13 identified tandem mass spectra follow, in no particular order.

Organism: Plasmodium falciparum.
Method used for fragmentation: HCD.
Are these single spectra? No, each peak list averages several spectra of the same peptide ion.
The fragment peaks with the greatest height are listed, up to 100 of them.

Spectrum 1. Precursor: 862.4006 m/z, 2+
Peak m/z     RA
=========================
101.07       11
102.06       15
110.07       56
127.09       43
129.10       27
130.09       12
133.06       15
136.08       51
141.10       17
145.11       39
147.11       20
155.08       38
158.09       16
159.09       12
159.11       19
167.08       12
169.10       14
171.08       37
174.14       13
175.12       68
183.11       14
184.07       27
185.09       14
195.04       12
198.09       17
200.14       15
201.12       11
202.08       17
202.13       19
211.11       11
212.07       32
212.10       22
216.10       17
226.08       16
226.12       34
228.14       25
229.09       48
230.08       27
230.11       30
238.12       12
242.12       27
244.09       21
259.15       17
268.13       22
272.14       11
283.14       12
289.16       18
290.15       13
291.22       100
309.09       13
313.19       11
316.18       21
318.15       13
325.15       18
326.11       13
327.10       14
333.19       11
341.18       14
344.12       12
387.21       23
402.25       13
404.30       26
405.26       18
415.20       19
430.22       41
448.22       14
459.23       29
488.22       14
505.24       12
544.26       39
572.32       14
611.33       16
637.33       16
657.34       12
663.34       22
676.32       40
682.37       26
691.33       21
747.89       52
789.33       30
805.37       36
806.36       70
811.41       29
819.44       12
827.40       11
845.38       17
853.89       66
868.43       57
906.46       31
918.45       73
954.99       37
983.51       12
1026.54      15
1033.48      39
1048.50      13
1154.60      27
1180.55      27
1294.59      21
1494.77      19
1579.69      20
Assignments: 102.06 = immonium E, 145.11 = tag ion, 158.09 = y1-NH3, 174.14 = a1, 175.12 = y1, 202.13 = b1, 272.14 = y2-NH3, 289.16 = y2, 316.18 = b2, 402.25 = y3, 430.22 = b3, 544.26 = b4, 663.34 = a5, 676.32 = y5, 691.33 = b5, 789.33 = b6-NH3, 805.37 = y6, 806.36 = b6, 853.89 = precursor-NH3++, 918.45 = y7, 1033.48 = y8, 1048.50 = b8, 1180.55 = y9, 1294.59 = y10
Best match: (itraq4)-GNNNFDIEC(cam)NINR (99%)
Share of listed intensity explained: 31%; Order taken from the database: C9-N10

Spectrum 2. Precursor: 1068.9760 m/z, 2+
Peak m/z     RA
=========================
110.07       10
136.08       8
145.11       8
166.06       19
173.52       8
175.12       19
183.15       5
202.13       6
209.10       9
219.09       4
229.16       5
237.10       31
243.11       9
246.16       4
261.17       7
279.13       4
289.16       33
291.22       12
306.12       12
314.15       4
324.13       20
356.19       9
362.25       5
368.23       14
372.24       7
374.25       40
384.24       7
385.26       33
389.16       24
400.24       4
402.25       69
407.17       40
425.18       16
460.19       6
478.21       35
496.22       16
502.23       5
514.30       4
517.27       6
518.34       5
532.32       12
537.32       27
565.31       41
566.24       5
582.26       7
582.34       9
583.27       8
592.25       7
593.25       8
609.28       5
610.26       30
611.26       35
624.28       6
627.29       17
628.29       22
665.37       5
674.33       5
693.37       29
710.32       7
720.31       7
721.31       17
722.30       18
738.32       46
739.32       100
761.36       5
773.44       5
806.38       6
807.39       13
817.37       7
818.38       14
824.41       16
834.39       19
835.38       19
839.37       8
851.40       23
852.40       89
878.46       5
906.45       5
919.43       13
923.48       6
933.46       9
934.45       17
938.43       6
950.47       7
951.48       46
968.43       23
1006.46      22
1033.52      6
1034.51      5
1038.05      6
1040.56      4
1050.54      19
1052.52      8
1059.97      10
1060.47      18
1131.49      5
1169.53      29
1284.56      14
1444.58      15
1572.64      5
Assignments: 136.08 = immonium Y, 145.11 = tag ion, 175.12 = y1, 202.13 = b1, 261.17 = a2, 289.16 = b2, 368.23 = y3-NH3, 374.25 = a3, 384.24 = b3-H2O, 385.26 = y3, 402.25 = b3, 514.30 = y4, 537.32 = a4, 565.31 = b4, 665.37 = a5, 674.33 = y5, 693.37 = b5, 761.36 = y6, 818.38 = y7, 919.43 = y8, 968.43 = b7, 1006.46 = y9, 1059.97 = precursor-H2O++, 1060.47 = precursor-NH3++, 1131.49 = b8, 1169.53 = y10, 1284.56 = y11, 1444.58 = y12, 1572.64 = y13
Best match: (itraq4)-GSLYQC(cam)DYSTGSC(cam)EPIR (99%)
Share of listed intensity explained: 33%; Order taken from the database: P15-I16

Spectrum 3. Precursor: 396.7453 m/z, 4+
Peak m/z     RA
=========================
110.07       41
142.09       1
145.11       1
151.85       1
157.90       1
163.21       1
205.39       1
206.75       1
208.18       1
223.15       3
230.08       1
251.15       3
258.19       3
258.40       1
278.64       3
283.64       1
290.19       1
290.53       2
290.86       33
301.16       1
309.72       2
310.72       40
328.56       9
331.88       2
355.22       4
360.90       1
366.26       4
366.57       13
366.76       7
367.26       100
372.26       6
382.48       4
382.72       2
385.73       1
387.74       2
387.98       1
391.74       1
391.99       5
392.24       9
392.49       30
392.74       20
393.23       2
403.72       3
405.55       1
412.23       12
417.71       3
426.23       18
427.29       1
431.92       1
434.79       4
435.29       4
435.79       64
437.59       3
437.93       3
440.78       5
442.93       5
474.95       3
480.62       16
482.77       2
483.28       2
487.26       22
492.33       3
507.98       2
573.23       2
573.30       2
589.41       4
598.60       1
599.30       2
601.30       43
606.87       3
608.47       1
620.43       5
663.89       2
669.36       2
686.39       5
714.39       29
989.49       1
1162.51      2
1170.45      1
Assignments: 110.07 = immonium H, 145.11 = tag ion, 223.15 = internal LH-CO, 230.08 = internal ND, 251.15 = internal LH, 258.19 = b1, 290.86 = y5+++, 310.72 = y3++, 328.56 = y6+++, 366.57 = y7+++, 367.26 = y4++, 392.24 = precursor-H2O++++, 392.49 = precursor-NH3++++, 392.74 = precursor-NH3++++ 13C, 417.71 = b6-NH3++, 426.23 = b6++, 431.92 = b9+++, 435.79 = y5++, 442.93 = y9+++, 482.77 = b7++, 483.28 = b7++ 13C, 487.26 = b3, 492.33 = y6++, 573.30 = a4, 601.30 = b4, 606.87 = y8++, 620.43 = y3, 663.89 = y9++, 686.39 = a5, 714.39 = b5
Best match: (itraq4)-LNDNLHLGK(itraq4)K(itraq4) (99%)
Share of listed intensity explained: 80%; Order taken from the database: G8-K9

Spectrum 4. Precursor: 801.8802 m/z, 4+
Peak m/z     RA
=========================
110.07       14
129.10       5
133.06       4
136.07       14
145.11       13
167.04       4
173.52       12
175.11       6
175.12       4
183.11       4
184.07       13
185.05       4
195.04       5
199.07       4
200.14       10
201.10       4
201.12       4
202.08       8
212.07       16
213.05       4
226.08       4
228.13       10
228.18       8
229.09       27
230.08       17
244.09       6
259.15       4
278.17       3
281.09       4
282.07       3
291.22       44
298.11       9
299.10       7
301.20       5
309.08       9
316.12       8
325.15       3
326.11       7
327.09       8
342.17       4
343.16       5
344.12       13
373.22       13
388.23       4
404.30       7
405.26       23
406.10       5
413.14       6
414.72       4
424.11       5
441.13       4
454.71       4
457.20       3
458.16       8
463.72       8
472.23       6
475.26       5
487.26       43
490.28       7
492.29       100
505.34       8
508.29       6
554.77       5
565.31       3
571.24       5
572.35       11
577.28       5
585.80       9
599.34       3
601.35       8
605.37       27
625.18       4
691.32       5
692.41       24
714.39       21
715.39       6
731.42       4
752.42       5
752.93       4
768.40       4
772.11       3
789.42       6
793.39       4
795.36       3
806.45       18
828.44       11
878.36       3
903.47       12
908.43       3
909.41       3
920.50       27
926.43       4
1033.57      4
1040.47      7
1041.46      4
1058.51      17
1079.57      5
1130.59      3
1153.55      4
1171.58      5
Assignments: 145.11 = tag ion, 183.11 = internal SI-H2O, 184.07 = internal SN-H2O, 200.14 = internal NI-CO, 201.10 = internal NN-CO, 201.12 = internal SI, 202.08 = internal SN, 228.13 = internal NI, 229.09 = internal NN, 230.08 = internal DN, 291.22 = y1, 298.11 = internal SNN-H2O, 316.12 = internal SNN, 342.17 = internal NIN, 343.16 = internal DNI, 344.12 = internal NND, 373.22 = b2, 388.23 = y2-NH3, 405.26 = y2, 457.20 = internal DNIN, 458.16 = internal NNDN, 475.26 = y3-NH3, 487.26 = b3, 492.29 = y3, 508.29 = y8-H2O++, 565.31 = y9-H2O++, 605.37 = y4, 692.41 = y5, 714.39 = b5, 715.39 = b5 13C, 806.45 = y6, 828.44 = b6, 903.47 = y7-NH3, 920.50 = y7, 926.43 = b7-NH3, 1033.57 = y8, 1040.47 = b8-NH3, 1130.59 = y9-NH3
Best match: (itraq4)-LDNINNDNINNNDSNNDNINNSISNK(itraq4) (99%)
Share of listed intensity explained: 61%; Order taken from the database: L1-D2, I4-N5, D7-N18

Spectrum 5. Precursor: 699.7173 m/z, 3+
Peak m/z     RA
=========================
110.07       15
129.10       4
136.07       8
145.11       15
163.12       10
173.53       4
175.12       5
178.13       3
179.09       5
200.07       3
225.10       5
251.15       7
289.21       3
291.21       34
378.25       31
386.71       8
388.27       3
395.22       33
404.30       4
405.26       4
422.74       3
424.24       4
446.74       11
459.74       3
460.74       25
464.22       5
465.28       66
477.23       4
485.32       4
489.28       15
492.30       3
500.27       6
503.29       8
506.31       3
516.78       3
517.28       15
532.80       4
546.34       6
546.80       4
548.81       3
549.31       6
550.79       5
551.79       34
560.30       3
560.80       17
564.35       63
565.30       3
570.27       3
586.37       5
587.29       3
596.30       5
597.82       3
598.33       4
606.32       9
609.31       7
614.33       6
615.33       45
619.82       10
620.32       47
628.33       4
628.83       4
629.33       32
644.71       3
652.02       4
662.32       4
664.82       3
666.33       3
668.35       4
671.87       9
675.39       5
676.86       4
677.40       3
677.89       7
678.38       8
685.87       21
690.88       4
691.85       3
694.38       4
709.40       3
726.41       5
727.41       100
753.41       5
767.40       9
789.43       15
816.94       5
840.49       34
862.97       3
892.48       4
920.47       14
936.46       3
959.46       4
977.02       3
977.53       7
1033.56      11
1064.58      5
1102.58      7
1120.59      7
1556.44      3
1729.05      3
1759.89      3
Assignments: 110.07 = immonium H, 136.07 = immonium Y, 145.11 = tag ion, 225.10 = internal SH, 251.15 = internal HL, 291.21 = y1, 378.25 = y2, 386.71 = b4-NH3++, 395.22 = b4++, 460.74 = b5++, 465.28 = y3, 489.28 = y7++, 517.28 = b6++, 532.80 = y8++, 546.34 = y4-H2O, 551.79 = b7-H2O++, 560.80 = b7++, 564.35 = y4, 620.32 = b8-H2O++, 629.33 = b8++, 675.39 = b3, 676.86 = b9-H2O++, 685.87 = b9++, 709.40 = y5-H2O, 727.41 = y5, 767.40 = b10++, 789.43 = b4, 816.94 = b11++, 840.49 = y6, 892.48 = a5, 920.47 = b5, 1033.56 = b6, 1064.58 = y8, 1102.58 = b7-H2O, 1120.59 = b7
Best match: (itraq4)-K(itraq4)EENMLSHLYVSSK(itraq4) (99%)
Share of listed intensity explained: 68%; Order taken from the database: K1-E3

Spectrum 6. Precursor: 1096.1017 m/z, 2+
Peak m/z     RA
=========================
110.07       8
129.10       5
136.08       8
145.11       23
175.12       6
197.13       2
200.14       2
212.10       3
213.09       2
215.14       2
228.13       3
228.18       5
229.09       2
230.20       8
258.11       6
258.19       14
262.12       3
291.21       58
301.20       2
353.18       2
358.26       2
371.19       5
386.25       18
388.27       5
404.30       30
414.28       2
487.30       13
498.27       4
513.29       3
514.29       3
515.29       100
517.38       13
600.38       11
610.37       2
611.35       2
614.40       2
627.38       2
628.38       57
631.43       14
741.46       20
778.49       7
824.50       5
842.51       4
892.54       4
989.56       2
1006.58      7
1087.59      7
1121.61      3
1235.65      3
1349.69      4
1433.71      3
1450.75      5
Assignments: 145.11 = tag ion, 197.13 = internal LT-H2O, 200.14 = internal NL-CO, 215.14 = internal LT, 228.13 = internal NL, 229.09 = internal NN, 230.20 = a1, 258.11 = internal QE, 258.19 = b1, 262.12 = internal NF, 291.21 = y1, 353.18 = internal QEI-H2O, 358.26 = a2, 371.19 = internal QEI, 386.25 = b2, 404.30 = y2, 487.30 = a3, 498.27 = b3-NH3, 515.29 = b3, 517.38 = y3, 600.38 = a4, 610.37 = b4-H2O, 611.35 = b4-NH3, 614.40 = y4-NH3, 628.38 = b4, 631.43 = y4, 741.46 = b5, 778.49 = y5, 824.50 = b6-H2O, 842.51 = b6, 892.54 = y6, 989.56 = y7-NH3, 1006.58 = y7, 1087.59 = precursor-NH3++, 1121.61 = y8, 1235.65 = y9, 1349.69 = y10, 1433.71 = y11-NH3, 1450.75 = y11
Best match: (itraq4)-LQEILTNNDNNFNLLK(itraq4) (99%)
Share of listed intensity explained: 90%; Order taken from the database: none

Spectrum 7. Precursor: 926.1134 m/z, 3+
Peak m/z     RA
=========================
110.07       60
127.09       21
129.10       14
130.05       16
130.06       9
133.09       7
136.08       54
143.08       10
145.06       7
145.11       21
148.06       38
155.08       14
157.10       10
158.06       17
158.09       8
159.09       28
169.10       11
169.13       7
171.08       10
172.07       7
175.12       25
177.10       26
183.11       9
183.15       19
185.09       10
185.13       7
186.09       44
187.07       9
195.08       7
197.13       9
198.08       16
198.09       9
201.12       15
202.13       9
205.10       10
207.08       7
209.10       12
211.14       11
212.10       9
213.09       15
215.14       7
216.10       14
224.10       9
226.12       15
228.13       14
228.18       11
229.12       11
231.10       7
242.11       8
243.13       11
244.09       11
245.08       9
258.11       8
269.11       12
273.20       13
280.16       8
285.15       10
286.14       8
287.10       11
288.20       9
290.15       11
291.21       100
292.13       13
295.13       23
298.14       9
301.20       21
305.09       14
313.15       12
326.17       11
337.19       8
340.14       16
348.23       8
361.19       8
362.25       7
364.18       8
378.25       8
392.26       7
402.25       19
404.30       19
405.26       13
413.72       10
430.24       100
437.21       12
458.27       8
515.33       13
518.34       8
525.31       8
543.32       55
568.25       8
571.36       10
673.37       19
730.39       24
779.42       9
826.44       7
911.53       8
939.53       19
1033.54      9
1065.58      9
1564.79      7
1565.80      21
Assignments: 110.07 = immonium H, 130.05 = y1-H2O, 145.11 = tag ion, 148.06 = y1, 159.09 = immonium W, 202.13 = b1, 273.20 = a2, 292.13 = internal SGF, 295.13 = y2, 301.20 = b2, 340.14 = internal AHM, 402.25 = a3, 430.24 = b3, 437.21 = internal DIAH, 515.33 = a4, 525.31 = b4-H2O, 543.32 = b4, 826.44 = b7, 911.53 = a8, 939.53 = b8
Best match: (itraq4)-GVEIEGPLSTETNWDIAHMISGFE (90%)
Share of listed intensity explained: 32%; Order taken from the database: E5-P7, S9-G22

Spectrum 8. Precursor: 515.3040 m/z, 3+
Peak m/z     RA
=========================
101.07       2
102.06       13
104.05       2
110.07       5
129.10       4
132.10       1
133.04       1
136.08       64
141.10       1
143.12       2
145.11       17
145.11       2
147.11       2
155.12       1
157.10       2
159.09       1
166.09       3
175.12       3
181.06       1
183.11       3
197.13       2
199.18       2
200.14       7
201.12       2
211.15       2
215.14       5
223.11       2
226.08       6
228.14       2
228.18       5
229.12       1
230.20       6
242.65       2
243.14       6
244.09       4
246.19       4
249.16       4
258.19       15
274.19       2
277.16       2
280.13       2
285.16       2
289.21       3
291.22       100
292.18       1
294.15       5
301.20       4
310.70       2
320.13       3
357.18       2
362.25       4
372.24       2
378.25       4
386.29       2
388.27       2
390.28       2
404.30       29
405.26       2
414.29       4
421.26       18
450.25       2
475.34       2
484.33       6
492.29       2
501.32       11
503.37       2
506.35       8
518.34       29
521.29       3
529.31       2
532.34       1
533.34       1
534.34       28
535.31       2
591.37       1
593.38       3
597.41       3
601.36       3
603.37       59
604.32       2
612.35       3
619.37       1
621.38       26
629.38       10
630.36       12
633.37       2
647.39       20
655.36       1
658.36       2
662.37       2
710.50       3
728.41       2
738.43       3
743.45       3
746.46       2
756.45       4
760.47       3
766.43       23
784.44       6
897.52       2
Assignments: 102.06 = immonium E, 136.08 = immonium Y, 145.11 = tag ion, 183.11 = internal LS-H2O, 200.14 = internal NI-CO, 201.12 = internal LS, 215.14 = internal LE-CO, 226.08 = internal EN-H2O, 228.14 = internal NI, 230.20 = a1, 243.14 = internal LE, 244.09 = internal EN, 249.16 = internal YL-CO, 258.19 = b1, 274.19 = y1-NH3, 277.16 = internal YL, 291.22 = y1, 357.18 = internal LEN, 386.29 = y2-H2O, 404.30 = y2, 421.26 = b2, 501.32 = y3-NH3, 506.35 = a3, 518.34 = y3, 534.34 = b3, 593.38 = a4, 603.37 = b4-H2O, 621.38 = b4, 629.38 = y4-H2O, 630.36 = y4-NH3, 647.39 = y4, 743.45 = y5-NH3, 756.45 = a5, 760.47 = y5, 766.43 = b5-H2O, 784.44 = b5, 897.52 = b6
Best match: (itraq4)-IYLSYLENIK(itraq4) (99%)
Share of listed intensity explained: 79%; Order taken from the database: none

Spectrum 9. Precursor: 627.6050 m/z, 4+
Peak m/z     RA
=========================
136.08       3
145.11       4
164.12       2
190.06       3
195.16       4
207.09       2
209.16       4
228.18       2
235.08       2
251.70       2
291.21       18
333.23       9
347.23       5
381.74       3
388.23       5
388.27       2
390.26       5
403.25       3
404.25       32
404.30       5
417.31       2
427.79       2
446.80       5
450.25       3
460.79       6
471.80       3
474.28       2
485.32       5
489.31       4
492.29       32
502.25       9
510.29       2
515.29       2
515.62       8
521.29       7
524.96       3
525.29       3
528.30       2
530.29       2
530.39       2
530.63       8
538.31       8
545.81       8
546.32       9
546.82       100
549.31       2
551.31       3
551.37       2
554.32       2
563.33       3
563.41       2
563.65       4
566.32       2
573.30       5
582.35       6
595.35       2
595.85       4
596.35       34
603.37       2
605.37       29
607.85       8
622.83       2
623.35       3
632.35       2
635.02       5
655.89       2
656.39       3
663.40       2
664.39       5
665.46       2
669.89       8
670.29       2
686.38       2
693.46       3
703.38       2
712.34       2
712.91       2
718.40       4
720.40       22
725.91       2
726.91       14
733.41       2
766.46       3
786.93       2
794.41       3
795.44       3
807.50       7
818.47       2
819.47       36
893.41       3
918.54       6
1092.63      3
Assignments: 136.08 = immonium Y, 145.11 = tag ion, 209.16 = b1++, 291.21 = y1, 347.23 = b3++, 388.23 = y2-NH3, 404.25 = b4++, 417.31 = b1, 450.25 = internal NHVV, 460.79 = b5++, 474.28 = y3-H2O, 489.31 = b6++, 492.29 = y3, 528.30 = y8++, 530.39 = b2, 530.63 = b11+++, 538.31 = b7-NH3++, 546.82 = b7++, 563.65 = b12+++, 596.35 = b8++, 605.37 = y4, 623.35 = precursor-NH3++++, 635.02 = b14+++, 665.46 = a3, 669.89 = b9++, 693.46 = b3, 703.38 = y5-NH3, 718.40 = b10-NH3++, 720.40 = y5, 726.91 = b10++, 786.93 = b11-NH3++, 794.41 = y13++, 795.44 = b11++, 807.50 = b4, 819.47 = y6, 918.54 = y7, 1092.63 = b7
Best match: (itraq4)-K(itraq4)LYNLGDVFNHVVDISNK(itraq4) (99%)
Share of listed intensity explained: 69%; Order taken from the database: S16-N17

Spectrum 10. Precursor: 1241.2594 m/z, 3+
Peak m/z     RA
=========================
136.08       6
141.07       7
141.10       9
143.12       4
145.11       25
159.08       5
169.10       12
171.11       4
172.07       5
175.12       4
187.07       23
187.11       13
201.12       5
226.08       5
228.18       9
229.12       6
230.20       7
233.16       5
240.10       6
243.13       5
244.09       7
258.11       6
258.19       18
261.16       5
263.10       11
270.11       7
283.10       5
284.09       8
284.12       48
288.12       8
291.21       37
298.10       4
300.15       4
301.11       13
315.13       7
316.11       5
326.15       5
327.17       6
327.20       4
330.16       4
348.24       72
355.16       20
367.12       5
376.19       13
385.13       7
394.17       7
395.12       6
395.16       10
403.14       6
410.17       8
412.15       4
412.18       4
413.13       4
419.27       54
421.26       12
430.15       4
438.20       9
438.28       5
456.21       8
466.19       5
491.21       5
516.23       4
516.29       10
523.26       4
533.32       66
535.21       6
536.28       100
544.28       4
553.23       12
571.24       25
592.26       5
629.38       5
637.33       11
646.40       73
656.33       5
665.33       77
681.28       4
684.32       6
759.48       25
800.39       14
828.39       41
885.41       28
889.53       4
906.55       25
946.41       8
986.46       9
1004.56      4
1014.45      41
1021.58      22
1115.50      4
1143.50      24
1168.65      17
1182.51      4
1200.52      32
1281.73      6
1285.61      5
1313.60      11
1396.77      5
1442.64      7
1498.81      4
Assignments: 136.08 = immonium Y, 141.10 = internal PA-CO, 143.12 = internal GL-CO, 145.11 = tag ion, 159.08 = internal GE-CO, 169.10 = internal PA, 171.11 = internal GL, 172.07 = internal NG, 187.07 = internal GE, 201.12 = internal DL-CO, 226.08 = internal EN-H2O, 229.12 = internal DL, 230.20 = a1, 233.16 = internal LF-CO, 240.10 = internal EQ-H2O, 243.13 = internal LE, 244.09 = internal EN, 258.11 = internal EQ, 258.19 = b1, 261.16 = internal LF, 263.10 = internal FD, 270.11 = internal DAT-H2O, 283.10 = internal ENG-H2O, 284.12 = internal PAD, 288.12 = internal DAT, 291.21 = y1, 298.10 = internal GEE-H2O, 300.15 = internal EGL, 301.11 = internal ENG, 315.13 = internal GEQ, 316.11 = internal GEE, 330.16 = internal TDL, 348.24 = y2, 355.16 = internal EQP, 376.19 = internal DLF, 403.14 = internal DATD, 410.17 = internal FDF, 412.18 = internal GEQP, 419.27 = y3, 421.26 = b2, 430.15 = internal ENGE, 456.21 = internal PADAT, 491.21 = internal DLFD, 516.29 = y4-NH3, 523.26 = internal LFDF, 533.32 = y4, 536.28 = b3, 571.24 = internal PADATD, 629.38 = y5-NH3, 637.33 = a4, 646.40 = y5, 665.33 = b4, 759.48 = y6, 800.39 = a5, 828.39 = b5, 885.41 = b6, 889.53 = y7-NH3, 906.55 = y7, 986.46 = a7, 1004.56 = y8-NH3, 1014.45 = b7, 1021.58 = y8, 1115.50 = a8, 1143.50 = b8, 1168.65 = y9, 1182.51 = b9-H2O, 1200.52 = b9, 1281.73 = y10, 1285.61 = a10, 1313.60 = b10, 1396.77 = y11, 1442.64 = b11
Best match: (itraq4)-LYDEYGEEGLENGEQPADATDLFDFILNAGK(itraq4) (99%)
Share of listed intensity explained: 88%; Order taken from the database: N12-T20

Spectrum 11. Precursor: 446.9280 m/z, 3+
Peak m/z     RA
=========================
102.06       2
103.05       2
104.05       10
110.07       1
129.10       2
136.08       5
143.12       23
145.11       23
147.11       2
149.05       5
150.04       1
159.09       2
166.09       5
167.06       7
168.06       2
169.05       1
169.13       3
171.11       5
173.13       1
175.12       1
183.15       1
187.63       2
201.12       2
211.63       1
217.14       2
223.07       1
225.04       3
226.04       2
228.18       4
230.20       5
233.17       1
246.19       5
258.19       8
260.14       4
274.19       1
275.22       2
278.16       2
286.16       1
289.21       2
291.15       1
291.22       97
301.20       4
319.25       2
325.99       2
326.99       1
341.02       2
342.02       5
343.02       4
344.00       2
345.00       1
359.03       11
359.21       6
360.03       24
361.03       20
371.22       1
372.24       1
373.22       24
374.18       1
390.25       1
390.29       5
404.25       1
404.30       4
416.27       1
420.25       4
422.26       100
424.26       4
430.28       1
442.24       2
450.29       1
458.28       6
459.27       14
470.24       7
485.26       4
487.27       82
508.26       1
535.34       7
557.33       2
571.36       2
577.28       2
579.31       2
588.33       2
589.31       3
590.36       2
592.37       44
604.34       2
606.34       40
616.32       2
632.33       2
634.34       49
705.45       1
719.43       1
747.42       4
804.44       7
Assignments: 104.05 = immonium M, 143.12 = internal LG-CO, 145.11 = tag ion, 171.11 = internal LG, 211.63 = y2++, 230.20 = a1, 258.19 = b1, 274.19 = y1-NH3, 291.22 = y1, 373.22 = b2, 404.25 = y2-H2O, 422.26 = y2, 459.27 = a3, 470.24 = b3-NH3, 487.27 = b3, 535.34 = y3, 592.37 = y4, 606.34 = a4, 616.32 = b4-H2O, 634.34 = b4, 705.45 = y5, 719.43 = a5, 747.42 = b5, 804.44 = b6
Best match: (itraq4)-IDNFLGIMK(itraq4) (99%)
Share of listed intensity explained: 72%; Order taken from the database: none

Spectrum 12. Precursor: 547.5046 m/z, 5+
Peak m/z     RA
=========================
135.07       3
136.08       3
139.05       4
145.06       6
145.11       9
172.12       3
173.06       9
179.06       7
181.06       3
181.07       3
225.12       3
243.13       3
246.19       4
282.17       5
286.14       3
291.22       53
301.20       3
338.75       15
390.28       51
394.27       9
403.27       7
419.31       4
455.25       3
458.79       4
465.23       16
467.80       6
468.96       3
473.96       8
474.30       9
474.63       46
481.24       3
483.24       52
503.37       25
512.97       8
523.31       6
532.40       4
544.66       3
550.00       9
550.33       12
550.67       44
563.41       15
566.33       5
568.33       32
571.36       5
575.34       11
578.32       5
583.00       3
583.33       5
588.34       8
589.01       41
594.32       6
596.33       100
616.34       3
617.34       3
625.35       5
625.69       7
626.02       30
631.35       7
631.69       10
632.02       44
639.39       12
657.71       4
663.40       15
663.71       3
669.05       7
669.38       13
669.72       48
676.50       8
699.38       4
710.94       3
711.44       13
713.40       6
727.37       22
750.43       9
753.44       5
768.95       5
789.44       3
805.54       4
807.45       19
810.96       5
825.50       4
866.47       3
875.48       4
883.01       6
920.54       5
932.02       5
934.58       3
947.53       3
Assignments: 145.11 = tag ion, 225.12 = internal LE-H2O, 243.13 = internal LE, 282.17 = b1, 291.22 = y1, 338.75 = y3++, 394.27 = y4-H2O++, 403.27 = y4++, 455.25 = a3, 458.79 = y5-H2O++, 465.23 = b3-H2O, 467.80 = y5++, 474.63 = y8+++, 483.24 = b3, 512.97 = y9+++, 523.31 = y6-NH3++, 550.67 = y10+++, 563.41 = y2, 566.33 = y7-H2O++, 568.33 = a4, 575.34 = y7++, 578.32 = b4-H2O, 588.34 = internal LDK(itraq4)S, 589.01 = y11+++, 596.33 = b4, 616.34 = internal DLDK(itraq4), 617.34 = internal K(itraq4)SQE, 632.02 = y12+++, 669.72 = y13+++, 676.50 = y3, 699.38 = a5, 711.44 = y8++, 713.40 = y14+++, 727.37 = b5, 768.95 = y9++, 805.54 = y4, 825.50 = y10++, 883.01 = y11++, 934.58 = y5, 947.53 = y12++
Best match: (itraq4)-HSNLMLEDLDK(itraq4)SQEEIK(itraq4)K(itraq4) (99%)
Share of listed intensity explained: 65%; Order taken from the database: S2-N3, S12-Q13

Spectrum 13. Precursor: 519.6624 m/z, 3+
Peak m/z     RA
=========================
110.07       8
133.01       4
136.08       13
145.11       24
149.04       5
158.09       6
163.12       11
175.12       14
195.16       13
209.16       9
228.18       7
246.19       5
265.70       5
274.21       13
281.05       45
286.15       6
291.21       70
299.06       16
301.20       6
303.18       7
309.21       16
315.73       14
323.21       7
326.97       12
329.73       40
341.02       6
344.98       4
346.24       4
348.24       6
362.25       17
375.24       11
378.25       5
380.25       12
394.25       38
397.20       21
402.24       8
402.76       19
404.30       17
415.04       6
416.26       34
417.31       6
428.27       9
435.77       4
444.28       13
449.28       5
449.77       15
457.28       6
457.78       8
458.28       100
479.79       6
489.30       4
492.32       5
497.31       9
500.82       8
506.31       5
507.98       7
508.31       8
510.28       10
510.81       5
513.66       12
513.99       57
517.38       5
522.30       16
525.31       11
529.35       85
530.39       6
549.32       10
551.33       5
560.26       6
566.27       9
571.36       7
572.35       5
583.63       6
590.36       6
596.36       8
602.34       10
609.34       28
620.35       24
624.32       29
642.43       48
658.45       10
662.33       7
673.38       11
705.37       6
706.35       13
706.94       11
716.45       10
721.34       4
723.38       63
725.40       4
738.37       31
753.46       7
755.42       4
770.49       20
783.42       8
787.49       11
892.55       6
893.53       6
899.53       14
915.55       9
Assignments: 145.11 = tag ion, 158.09 = y1-NH3, 175.12 = y1, 209.16 = b1++, 265.70 = b2++, 286.15 = y2-NH3, 303.18 = y2, 329.73 = b3++, 394.25 = b4++, 416.26 = y3, 417.31 = b1, 449.28 = b5-H2O++, 449.77 = b5-NH3++, 458.28 = b5++, 506.31 = b6-NH3++, 513.66 = precursor-H2O+++, 513.99 = precursor-NH3+++, 529.35 = y4, 530.39 = b2, 571.36 = b7++, 642.43 = y5, 658.45 = b3, 753.46 = y6-NH3, 770.49 = y6, 787.49 = b4, 899.53 = y7, 915.55 = b5
Best match: (itraq4)-K(itraq4)LQEQILIQR (99%)
Share of listed intensity explained: 41%; Order taken from the database: none